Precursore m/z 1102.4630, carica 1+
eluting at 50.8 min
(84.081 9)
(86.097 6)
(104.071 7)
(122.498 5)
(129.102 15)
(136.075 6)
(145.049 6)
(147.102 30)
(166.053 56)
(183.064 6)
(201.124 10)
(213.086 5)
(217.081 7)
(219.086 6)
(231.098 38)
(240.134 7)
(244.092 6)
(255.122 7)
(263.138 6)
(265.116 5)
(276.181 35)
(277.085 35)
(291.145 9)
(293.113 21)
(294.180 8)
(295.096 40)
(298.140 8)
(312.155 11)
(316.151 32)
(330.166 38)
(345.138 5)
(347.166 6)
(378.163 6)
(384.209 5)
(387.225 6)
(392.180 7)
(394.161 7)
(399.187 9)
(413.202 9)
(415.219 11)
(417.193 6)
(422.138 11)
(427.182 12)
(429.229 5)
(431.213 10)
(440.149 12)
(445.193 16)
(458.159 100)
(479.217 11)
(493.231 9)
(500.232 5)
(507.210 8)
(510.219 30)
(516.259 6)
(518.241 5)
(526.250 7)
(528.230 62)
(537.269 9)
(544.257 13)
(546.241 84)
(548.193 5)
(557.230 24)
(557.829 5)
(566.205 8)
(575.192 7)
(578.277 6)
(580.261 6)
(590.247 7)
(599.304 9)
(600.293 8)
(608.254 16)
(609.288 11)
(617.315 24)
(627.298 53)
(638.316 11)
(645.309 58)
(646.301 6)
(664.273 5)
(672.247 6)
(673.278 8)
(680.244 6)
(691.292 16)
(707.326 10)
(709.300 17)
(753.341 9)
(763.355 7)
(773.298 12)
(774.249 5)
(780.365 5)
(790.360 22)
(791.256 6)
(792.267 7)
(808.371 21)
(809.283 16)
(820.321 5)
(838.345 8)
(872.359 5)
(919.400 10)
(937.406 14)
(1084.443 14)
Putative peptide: TEVTDVYEM[Oxidation] (0.99)
Modifications: oxidation on M9
Theoretical neutral mass: 1101.4536 Da
Error: +1.9 ppm
Share of listed intensity explained: 64%
Bonds covered: 7 of 8
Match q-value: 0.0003
Measured neutral mass: 1101.456 Da
Order not shown by the fragments: T1-E2
Fragment assignments: 136.075 is Imm-Y | 166.053 is y1 | 201.124 is internal VT | 217.081 is internal TD | 231.098 is b2 | 263.138 is internal VY | 265.116 is internal YE-28 | 277.085 is y2-18 | 293.113 is internal YE | 295.096 is y2 | 298.140 is internal VTD-18 | 316.151 is internal VTD | 330.166 is b3 | 378.163 is internal DVY | 392.180 is internal VYE | 394.161 is y3-64 | 413.202 is b4-18 | 415.219 is internal VTDV | 431.213 is b4 | 440.149 is y3-18 | 445.193 is internal EVTD | 458.159 is y3 | 479.217 is internal TDVY | 493.231 is y4-64 | 507.210 is internal DVYE | 528.230 is b5-18 | 546.241 is b5 | 557.230 is y4 | 608.254 is y5-64 | 617.315 is a6 | 627.298 is b6-18 | 645.309 is b6 | 672.247 is y5 | 709.300 is y6-64 | 773.298 is y6 | 790.360 is b7-18 | 808.371 is b7 | 919.400 is b8-18 | 937.406 is b8 | 1084.443 is precursor-18

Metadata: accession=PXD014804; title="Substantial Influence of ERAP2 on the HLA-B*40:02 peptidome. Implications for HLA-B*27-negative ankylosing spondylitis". Sampled organism(s): Homo sapiens. Conditions of this sample: strain: HMy2.C1R transfected with HLA-B*40:02; material: B lymphoblastoid cells; extract: HLA class I-bound peptides (W6/32 immunoaffinity, acid elution). Undigested sample; no protease applied. Recorded with HCD fragmentation (instrument: Q Exactive).